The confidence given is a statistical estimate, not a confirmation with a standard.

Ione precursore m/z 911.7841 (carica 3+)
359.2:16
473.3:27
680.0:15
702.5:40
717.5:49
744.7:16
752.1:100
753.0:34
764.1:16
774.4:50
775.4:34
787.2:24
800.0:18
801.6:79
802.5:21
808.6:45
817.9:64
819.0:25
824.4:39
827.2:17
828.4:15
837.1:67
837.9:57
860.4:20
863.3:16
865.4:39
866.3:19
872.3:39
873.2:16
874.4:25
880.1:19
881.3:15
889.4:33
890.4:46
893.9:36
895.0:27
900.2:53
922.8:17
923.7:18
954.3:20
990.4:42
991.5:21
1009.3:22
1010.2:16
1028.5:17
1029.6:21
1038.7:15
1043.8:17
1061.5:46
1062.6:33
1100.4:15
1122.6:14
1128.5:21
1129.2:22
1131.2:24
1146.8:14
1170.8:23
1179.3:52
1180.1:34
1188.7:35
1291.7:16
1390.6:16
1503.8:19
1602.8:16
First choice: NM(ox)ITGAAQMDGAILVVAATDGPM(ox)PQTK
Confidence: tentative, 55%
Lower-ranked matches: NMITGAAQM(ox)DGAILVVAATDGPM(ox)PQTK (speculative, 35%)
Peak labels under the best match: 473.3 y_4; 717.5 y_6; 774.4 y_7; 889.4 y_8; 990.4 y_9; 1061.5 y_10; 900.2 y_18^2; 702.5 b_14^2; 752.1 b_15^2; 801.6 b_16^2; 837.1 b_17^2; 872.3 b_18^2; 1009.3 b_21^2; 1131.2 b_23^2; 1170.8 b_24-18^2; 359.2 y_3-17 or y_6^2; 991.5 y_9 M+1; 1062.6 y_10 M+1

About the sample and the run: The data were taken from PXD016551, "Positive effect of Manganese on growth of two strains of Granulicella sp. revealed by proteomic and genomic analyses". The analysed material came from Granulicella sp. Experimental condition: strain: 5B5; genome: CP046444; material: cells (cytosolic protein extract); time: day 4 of growth; medium: PSYL5 medium. Digestion enzyme: trypsin. Instrument = LTQ Orbitrap Velos; fragmentation = CID. MS2 resolution: low (0.5 m/z tolerance).